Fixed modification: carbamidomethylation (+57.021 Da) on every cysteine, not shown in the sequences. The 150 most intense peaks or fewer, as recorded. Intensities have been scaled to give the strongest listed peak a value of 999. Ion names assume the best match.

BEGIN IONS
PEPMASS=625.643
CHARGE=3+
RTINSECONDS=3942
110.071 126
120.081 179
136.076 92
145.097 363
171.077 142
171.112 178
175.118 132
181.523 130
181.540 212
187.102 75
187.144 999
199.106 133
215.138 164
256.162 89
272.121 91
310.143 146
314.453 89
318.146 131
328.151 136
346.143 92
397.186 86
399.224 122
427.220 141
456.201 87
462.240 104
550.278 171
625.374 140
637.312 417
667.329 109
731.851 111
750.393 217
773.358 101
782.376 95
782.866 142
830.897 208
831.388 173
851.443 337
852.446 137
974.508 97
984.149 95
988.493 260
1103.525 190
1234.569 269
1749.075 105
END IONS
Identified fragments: 175.118 (y1 +R), 550.278 (y4 +PFM), 637.312 (y5 +S), 750.393 (y6 +I), 851.443 (y7 +T), 988.493 (y8 +H), 1103.525 (y9 +D), 1234.569 (y10 +M), 667.329 (y11^2 +V), 731.851 (y12^2 +E), 782.376 (y13^2 +T), 830.897 (y14^2 +P), 215.138 (b2 +TI), 773.358 (y13-18^2), 187.144 (a2), 171.112 (int PT-28), 199.106 (int PT), 328.151 (int PTE), 346.143 (int VMD), 399.224 (int TISP), 427.220 (int PTEV), 110.071 (imm. H), 120.081 (imm. F), 852.446 (y7 13C)
Proposed sequence: TIPTEVMDHTISPFMR
Reliability: 0.99
Chemical formula: C82H131N21O25S2; Share of listed intensity explained: 66%; Bonds covered: 12 of 15; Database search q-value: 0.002; Protein: Sulfotransferase (Sult1a1, E9QNL5); Specificity: one end was not made by the enzyme; Residues the ladder does not order: T1-I2, P13-M15

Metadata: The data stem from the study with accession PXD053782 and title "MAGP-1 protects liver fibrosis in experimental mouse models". The biological material was derived from Mus musculus. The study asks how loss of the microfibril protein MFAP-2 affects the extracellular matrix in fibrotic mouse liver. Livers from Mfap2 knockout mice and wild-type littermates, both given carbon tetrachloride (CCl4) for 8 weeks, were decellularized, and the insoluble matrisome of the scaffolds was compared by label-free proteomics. Experimental condition: material: liver extracellular matrix scaffold; genotype: wild type (Mfap2+/+ littermate); treatment: carbon tetrachloride (CCl4) injection; time: 8 weeks of CCl4; extract: decellularized insoluble matrix, in-solution digest. Enzymatic digestion was performed using trypsin. Instrument: LTQ Orbitrap Elite, HCD.